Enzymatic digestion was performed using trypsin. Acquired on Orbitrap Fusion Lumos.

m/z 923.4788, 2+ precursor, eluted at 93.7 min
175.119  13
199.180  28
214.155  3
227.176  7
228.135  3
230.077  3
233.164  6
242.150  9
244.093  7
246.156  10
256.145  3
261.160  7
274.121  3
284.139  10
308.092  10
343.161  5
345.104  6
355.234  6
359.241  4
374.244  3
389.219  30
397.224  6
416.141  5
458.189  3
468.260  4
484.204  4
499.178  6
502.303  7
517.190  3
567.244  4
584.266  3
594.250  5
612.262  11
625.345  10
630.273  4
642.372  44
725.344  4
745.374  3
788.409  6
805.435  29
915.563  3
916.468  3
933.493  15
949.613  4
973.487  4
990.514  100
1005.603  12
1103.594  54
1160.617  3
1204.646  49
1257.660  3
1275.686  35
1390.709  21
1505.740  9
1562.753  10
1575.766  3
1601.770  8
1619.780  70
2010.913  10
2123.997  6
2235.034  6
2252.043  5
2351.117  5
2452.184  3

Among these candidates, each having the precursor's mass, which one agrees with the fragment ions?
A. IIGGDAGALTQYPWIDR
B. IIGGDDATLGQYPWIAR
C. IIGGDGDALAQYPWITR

Result: B, IIGGDDATLGQYPWIAR. How many b and y ions does each candidate match? 8 for A, 15 for B and 6 for C.

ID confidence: 99%
Marked peaks: 175.119 = y1 | 199.180 = a2 | 227.176 = b2 | 228.135 = int IGG | 230.077 = int GGD | 246.156 = y2 | 256.145 = int PW-CO | 284.139 = int PW | 343.161 = int IGGD | 345.104 = int GGDD | 359.241 = y3 | 397.224 = int PWI | 468.260 = int PWIA | 625.345 = y5-NH3 | 642.372 = y5 | 725.344 = b8-H2O | 788.409 = y6-NH3 | 805.435 = y6 | 916.468 = y7-NH3 | 933.493 = y7 | 973.487 = y8-NH3 | 990.514 = y8 | 1103.594 = y9 | 1204.646 = y10 | 1275.686 = y11 | 1390.709 = y12 | 1505.740 = y13 | 1562.753 = y14 | 1601.770 = y15-H2O | 1619.780 = y15